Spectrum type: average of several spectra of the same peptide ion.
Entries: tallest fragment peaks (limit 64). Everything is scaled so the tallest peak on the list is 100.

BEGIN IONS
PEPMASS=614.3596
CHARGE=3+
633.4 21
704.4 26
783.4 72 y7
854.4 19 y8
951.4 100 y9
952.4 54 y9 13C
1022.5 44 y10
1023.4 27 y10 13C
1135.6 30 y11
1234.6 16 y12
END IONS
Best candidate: VSPPLIVIAPAGHVESVR (probable, 90%)
PTMs: none; Calculated monoisotopic mass: 1840.0571 Da; Share of listed intensity explained: 89%; Cleavages seen: 6 of 17; Stretches of unproven order: V1-I6, G12-R18

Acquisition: Sample: Zea mays. Fragmentation by HCD. Fragment m/z values are accurate only to about 0.5.